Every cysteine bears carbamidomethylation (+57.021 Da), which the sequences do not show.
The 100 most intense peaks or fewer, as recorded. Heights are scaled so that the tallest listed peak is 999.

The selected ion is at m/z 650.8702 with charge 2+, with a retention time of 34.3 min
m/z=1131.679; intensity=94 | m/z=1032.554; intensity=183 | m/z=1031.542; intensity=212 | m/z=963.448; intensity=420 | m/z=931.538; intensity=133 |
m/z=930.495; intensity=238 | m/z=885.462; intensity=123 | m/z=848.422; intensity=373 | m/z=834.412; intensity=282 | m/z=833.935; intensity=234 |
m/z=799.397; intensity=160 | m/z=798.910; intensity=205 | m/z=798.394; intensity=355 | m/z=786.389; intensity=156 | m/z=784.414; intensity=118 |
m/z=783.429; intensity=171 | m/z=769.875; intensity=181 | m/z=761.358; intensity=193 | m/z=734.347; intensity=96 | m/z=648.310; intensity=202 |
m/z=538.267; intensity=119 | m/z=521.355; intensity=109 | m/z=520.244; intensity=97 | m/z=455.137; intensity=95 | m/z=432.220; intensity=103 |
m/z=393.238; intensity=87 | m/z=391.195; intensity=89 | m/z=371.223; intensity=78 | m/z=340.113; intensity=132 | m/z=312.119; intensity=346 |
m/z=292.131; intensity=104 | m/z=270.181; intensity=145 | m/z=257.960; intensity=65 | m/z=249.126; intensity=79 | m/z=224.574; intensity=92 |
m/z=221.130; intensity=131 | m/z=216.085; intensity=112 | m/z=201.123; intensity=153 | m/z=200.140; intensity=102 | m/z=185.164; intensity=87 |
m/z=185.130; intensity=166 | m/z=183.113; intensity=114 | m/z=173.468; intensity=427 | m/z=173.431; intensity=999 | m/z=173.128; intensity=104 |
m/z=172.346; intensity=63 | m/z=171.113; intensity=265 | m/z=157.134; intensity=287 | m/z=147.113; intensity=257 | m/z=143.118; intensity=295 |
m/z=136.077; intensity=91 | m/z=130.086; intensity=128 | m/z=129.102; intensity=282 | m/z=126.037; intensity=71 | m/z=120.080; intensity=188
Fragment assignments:
- 147.113: y1 +K
- 521.355: y4 +KFV
- 783.429: y6 +FD
- 930.495: y7 +F
- 1031.542: y8 +T
- 171.113: b2 +GL
- 270.181: b3 +V
- 371.223: b4 +T
- 129.102: y1-H2O
- 130.086: y1-NH3
- 143.118: a2
- 391.195: FDK internal
- 120.080: Imm-F
- 1032.554: y8 M+1
Proposed peptide: GLVTFFDKFVK
Confidence: 0.99
Alternatives: none found
Modifications: none; Calculated monoisotopic mass: 1299.7227 Da; Precursor mass error: +2.4 ppm; Intensity explained: 26%; From protein: Putative dipeptidase (pepD2, D5RFX7); Species: Fusobacterium nucleatum; Order not fixed by the main ion series: G1-L2, F6-D7, K8-V10

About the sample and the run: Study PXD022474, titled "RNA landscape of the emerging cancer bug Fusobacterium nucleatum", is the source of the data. The origin of the sample is Fusobacterium nucleatum subsp. nucleatum ATCC 23726. Sample conditions: strain: ATCC 23726. Protein cleavage by trypsin. Data were collected with HCD fragmentation on Orbitrap Fusion.